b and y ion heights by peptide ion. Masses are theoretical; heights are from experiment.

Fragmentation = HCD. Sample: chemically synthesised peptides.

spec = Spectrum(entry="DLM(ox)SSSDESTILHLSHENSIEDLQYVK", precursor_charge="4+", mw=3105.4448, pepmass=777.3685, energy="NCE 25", peaks={147.113: (3, "y1"), 229.118: (17, "b2"), 246.181: (2, "y2"), 376.154: (20, "b3"), 409.245: (2, "y3"), 537.303: (2, "y4"), 604.636: (2, "y15+++"), 650.387: (3, "y5"), 773.359: (3, "b14++"), 781.378: (3, "y13++"), 785.732: (5, "y20+++"), 824.075: (10, "y21+++"), 837.920: (7, "y14++"), 853.085: (23, "y22+++"), 882.096: (33, "y23+++"), 894.457: (17, "y7"), 906.450: (12, "y15++"), 911.107: (100, "y24+++"), 960.119: (48, "y25+++"), 962.992: (15, "y16++"), 1007.541: (5, "y8"), 1019.534: (3, "y17++"), 1070.058: (3, "y18++"), 1094.573: (3, "y9"), 1113.574: (8, "y19++"), 1178.095: (2, "y20++"), 1208.616: (3, "y10"), 1235.608: (3, "y21++"), 1279.125: (3, "y22++")})

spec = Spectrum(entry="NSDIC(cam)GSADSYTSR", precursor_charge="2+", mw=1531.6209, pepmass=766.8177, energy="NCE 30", peaks={175.119: (4, "y1"), 202.082: (45, "b2"), 262.151: (5, "y2"), 317.109: (54, "b3"), 363.199: (7, "y3"), 430.193: (14, "b4"), 526.262: (4, "y4"), 552.225: (10, "y10++"), 590.224: (2, "b5"), 608.767: (2, "y11++"), 613.294: (21, "y5"), 728.321: (14, "y6"), 799.358: (18, "y7"), 886.390: (14, "y8"), 943.412: (75, "y9"), 1103.442: (100, "y10"), 1216.526: (14, "y11"), 1331.553: (10, "y12")})

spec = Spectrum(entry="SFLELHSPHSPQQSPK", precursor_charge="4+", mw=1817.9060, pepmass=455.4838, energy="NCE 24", peaks={235.108: (12, "b2"), 244.166: (2, "y2"), 342.687: (7, "y6++"), 386.203: (3, "y7++"), 407.708: (4, "b7++"), 410.539: (2, "y11+++"), 448.234: (7, "y12+++"), 454.733: (3, "y8++"), 456.235: (4, "b8++"), 491.248: (6, "y13+++"), 503.259: (2, "y9++"), 524.764: (2, "b9++"), 528.943: (100, "y14+++"), 546.775: (5, "y10++"), 577.965: (20, "y15+++"), 587.315: (1, "y5"), 615.305: (8, "y11++"), 671.847: (11, "y12++"), 684.367: (11, "y6"), 727.377: (2, "b6"), 736.368: (8, "y13++"), 771.400: (4, "y7"), 814.409: (2, "b7"), 1005.511: (2, "y9")})

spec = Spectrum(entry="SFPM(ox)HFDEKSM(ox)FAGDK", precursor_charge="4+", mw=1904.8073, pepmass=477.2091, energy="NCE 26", peaks={147.113: (4, "y1"), 235.108: (12, "b2"), 319.161: (2, "y3"), 386.171: (2, "y7++"), 390.198: (2, "y4"), 450.218: (2, "y8++"), 476.547: (3, "y12+++"), 514.740: (12, "y9++"), 525.559: (5, "y13+++"), 557.910: (100, "y14+++"), 572.253: (3, "y10++"), 606.932: (1, "y15+++"), 645.787: (7, "y11++"), 684.302: (2, "y6"), 714.317: (17, "y12++"), 771.334: (6, "y7"), 787.834: (3, "y13++")})

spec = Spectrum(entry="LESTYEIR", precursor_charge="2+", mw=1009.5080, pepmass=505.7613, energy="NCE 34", peaks={175.119: (11, "y1"), 243.134: (25, "b2"), 288.203: (22, "y2"), 290.658: (1, "y4++"), 330.166: (2, "b3"), 417.246: (7, "y3"), 580.309: (15, "y4"), 681.357: (13, "y5"), 768.389: (100, "y6"), 897.431: (26, "y7")})

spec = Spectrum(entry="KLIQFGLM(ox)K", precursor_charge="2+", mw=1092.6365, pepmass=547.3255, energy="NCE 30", peaks={147.113: (24, "y1"), 242.186: (28, "b2"), 294.148: (28, "y2"), 355.270: (28, "b3"), 407.232: (8, "y3"), 464.254: (24, "y4"), 611.322: (44, "y5"), 630.397: (8, "b5"), 687.419: (12, "b6"), 739.381: (40, "y6"), 800.503: (24, "b7"), 852.465: (100, "y7"), 947.538: (8, "b8"), 965.549: (56, "y8")})

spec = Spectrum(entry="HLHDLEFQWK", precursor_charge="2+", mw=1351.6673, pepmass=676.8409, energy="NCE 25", peaks={147.113: (10, "y1"), 251.150: (100, "b2"), 333.192: (19, "y2"), 388.209: (5, "b3"), 503.236: (10, "b4"), 510.749: (10, "b8++"), 551.769: (24, "y8++"), 603.788: (10, "b9++"), 608.319: (33, "y4"), 745.363: (10, "b6"), 850.446: (14, "y6"), 892.431: (10, "b7"), 965.473: (19, "y7"), 1020.490: (24, "b8"), 1102.532: (95, "y8"), 1206.569: (5, "b9"), 1215.616: (10, "y9")})

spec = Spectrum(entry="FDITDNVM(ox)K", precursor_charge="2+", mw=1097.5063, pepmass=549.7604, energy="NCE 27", peaks={147.113: (6, "y1"), 263.103: (68, "b2"), 294.148: (12, "y2"), 376.187: (9, "b3"), 393.217: (4, "y3"), 418.713: (16, "y7++"), 477.234: (5, "b4"), 507.260: (11, "y4"), 622.286: (30, "y5"), 706.304: (2, "b6"), 723.334: (100, "y6"), 805.373: (2, "b7"), 836.418: (65, "y7"), 951.445: (31, "y8")})

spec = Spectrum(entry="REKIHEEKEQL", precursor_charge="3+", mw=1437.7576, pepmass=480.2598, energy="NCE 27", peaks={132.102: (20, "y1"), 260.160: (9, "y2"), 264.169: (3, "b4++"), 286.151: (2, "b2"), 332.698: (100, "b5++"), 389.203: (3, "y3"), 397.219: (29, "b6++"), 414.246: (11, "b3"), 456.725: (31, "y7++"), 461.741: (34, "b7++"), 513.267: (5, "y8++"), 517.298: (6, "y4"), 525.788: (32, "b8++"), 527.330: (17, "b4"), 590.309: (56, "b9++"), 646.341: (28, "y5"), 654.339: (45, "b10++"), 775.383: (38, "y6"), 793.432: (3, "b6"), 912.442: (8, "y7"), 922.474: (4, "b7")})

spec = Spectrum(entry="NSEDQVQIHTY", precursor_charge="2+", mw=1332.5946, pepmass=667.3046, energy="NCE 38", peaks={182.081: (14, "y1"), 202.082: (46, "b2"), 283.129: (22, "y2"), 331.125: (18, "b3"), 420.188: (100, "y3"), 446.152: (12, "b4"), 533.272: (16, "y4"), 574.210: (3, "b5"), 661.330: (20, "y5"), 673.279: (2, "b6"), 760.399: (15, "y6"), 888.457: (4, "y7"), 1003.484: (8, "y8"), 1132.527: (3, "y9"), 1219.559: (1, "y10")})

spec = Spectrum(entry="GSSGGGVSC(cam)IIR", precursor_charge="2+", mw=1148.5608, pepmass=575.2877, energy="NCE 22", peaks={145.061: (8, "b2"), 175.119: (16, "y1"), 232.093: (2, "b3"), 288.203: (11, "y2"), 289.114: (7, "b4"), 346.136: (7, "b5"), 401.287: (5, "y3"), 402.723: (2, "y7++"), 403.157: (4, "b6"), 431.234: (5, "y8++"), 459.745: (13, "y9++"), 502.226: (21, "b7"), 503.261: (68, "y10++"), 546.777: (8, "y11++"), 561.318: (16, "y4"), 589.258: (5, "b8"), 648.350: (100, "y5"), 747.418: (18, "y6"), 749.288: (1, "b9"), 804.440: (29, "y7"), 861.461: (30, "y8"), 918.483: (28, "y9"), 975.456: (5, "b11"), 1005.515: (8, "y10")})